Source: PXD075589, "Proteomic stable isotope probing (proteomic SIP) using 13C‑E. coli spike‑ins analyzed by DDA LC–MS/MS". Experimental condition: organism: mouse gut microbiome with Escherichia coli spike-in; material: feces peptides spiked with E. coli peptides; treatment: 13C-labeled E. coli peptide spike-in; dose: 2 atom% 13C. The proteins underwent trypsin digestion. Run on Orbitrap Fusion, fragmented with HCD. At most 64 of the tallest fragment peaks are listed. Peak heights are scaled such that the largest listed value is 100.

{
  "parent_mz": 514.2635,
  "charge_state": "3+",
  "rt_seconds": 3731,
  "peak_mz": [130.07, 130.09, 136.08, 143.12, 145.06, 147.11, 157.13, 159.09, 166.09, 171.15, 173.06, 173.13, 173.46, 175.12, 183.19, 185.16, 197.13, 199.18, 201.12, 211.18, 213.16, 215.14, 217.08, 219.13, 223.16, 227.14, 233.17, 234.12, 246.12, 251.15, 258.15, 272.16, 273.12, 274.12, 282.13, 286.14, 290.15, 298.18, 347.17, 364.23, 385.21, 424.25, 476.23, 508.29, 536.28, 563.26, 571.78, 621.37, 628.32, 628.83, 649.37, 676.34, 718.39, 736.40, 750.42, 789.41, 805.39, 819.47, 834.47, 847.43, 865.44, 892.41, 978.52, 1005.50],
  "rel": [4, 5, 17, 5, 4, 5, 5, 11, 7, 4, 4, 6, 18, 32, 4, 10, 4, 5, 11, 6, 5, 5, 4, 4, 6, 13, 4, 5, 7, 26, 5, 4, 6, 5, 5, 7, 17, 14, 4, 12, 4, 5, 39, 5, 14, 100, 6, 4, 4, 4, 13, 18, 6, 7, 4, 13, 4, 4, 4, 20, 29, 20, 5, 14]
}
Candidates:
* DGLLHISEISWDR	99%
Molecular formula: C68H105N19O22
Matched intensity: 72%
Bond coverage: 11 of 12
Residues whose order the peaks leave open: D1-G2
Assignments: 145.06 (a2), 159.09 (immonium W), 173.06 (b2), 173.13 (IS-CO internal), 175.12 (y1), 201.12 (IS internal), 217.08 (SE internal), 223.16 (LH-CO internal), 246.12 (SW-CO internal), 251.15 (LH internal), 258.15 (a3), 273.12 (y2-NH3), 274.12 (SW internal), 282.13 (y4(2+)), 286.14 (b3), 290.15 (y2), 364.23 (LLH internal), 476.23 (y3), 508.29 (a5), 536.28 (b5), 563.26 (y4), 571.78 (y9(2+)), 621.37 (a6), 628.32 (y10(2+)), 628.83 (y10(2+) 13C), 649.37 (b6), 676.34 (y5), 718.39 (b7-H2O), 736.40 (b7), 805.39 (y6), 847.43 (b8-H2O), 865.44 (b8), 892.41 (y7), 978.52 (b9), 1005.50 (y8)